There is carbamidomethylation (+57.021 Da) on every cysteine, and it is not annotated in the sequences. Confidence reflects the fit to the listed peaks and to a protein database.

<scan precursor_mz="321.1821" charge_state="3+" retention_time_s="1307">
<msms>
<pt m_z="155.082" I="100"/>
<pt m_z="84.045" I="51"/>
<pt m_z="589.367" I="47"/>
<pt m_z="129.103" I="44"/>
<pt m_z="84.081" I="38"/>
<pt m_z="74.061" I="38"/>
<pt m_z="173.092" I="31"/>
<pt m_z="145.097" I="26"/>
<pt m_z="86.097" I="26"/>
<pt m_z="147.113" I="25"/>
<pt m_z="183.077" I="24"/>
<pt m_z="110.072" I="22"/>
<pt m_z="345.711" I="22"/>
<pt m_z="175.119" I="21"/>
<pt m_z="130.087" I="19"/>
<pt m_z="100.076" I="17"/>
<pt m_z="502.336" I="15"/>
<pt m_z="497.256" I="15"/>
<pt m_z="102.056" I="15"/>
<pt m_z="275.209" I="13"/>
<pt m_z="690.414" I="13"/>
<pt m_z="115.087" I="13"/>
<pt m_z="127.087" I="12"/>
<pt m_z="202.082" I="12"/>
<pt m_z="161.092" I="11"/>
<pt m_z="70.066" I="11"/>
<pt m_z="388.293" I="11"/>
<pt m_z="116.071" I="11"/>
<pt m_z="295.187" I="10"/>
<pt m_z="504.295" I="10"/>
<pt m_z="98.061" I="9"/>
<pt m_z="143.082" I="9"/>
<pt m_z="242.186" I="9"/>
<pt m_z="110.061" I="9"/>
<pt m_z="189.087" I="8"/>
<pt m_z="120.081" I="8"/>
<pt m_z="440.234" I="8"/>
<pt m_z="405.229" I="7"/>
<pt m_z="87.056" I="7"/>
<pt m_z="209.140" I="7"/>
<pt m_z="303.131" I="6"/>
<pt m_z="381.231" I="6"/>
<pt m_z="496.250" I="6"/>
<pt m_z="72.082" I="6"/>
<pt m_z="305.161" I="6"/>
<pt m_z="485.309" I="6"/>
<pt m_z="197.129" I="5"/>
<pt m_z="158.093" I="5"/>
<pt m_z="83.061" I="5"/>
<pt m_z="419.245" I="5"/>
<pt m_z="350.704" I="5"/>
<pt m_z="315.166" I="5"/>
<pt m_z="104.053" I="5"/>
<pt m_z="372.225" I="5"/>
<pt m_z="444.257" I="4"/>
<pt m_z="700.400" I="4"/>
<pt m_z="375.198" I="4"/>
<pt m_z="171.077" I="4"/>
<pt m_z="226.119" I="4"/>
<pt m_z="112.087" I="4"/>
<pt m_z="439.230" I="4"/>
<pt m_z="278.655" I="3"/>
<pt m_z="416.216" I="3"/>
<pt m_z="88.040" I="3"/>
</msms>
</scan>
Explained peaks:
147.113 y1
74.061 y1^2+
275.209 y2
388.293 y3
502.336 y4
589.367 y5
295.187 y5^2+
690.414 y6
345.711 y6^2+
381.231 y7^2+
129.103 y1-H2O
130.087 y1-NH3
485.309 y4-NH3
372.225 y7-H2O^2+
183.077 b2-H2O
102.056 a1
173.092 a2
303.131 internal-TSN
315.166 internal-SNL
416.216 internal-TSNL
84.045 imm E-H2O
84.081 imm K-NH3
86.097 imm L/I
87.056 imm N
Putative IDs:
1. EAATSNLKK [99%]
Modified residues: none | Calculated mass: 960.5240 Da | Mass error: +0.5 ppm | Source protein: Serine/threonine-protein phosphatase 2A 65 kDa regulatory subunit A alpha isoform (Ppp2r1a, Q76MZ3) | Residues: 460-468 | Observed mass: 960.524 Da | Order not fixed by the main ion series: E1-A2

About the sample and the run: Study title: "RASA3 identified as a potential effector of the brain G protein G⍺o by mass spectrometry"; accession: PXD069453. Derived from Mus musculus. Recorded for this sample: material: whole brain lysate immunoprecipitate; treatment: control IgG IP; extract: gel plug in-gel tryptic digest. Enzyme: trypsin. Acquisition instrument: Q Exactive Plus.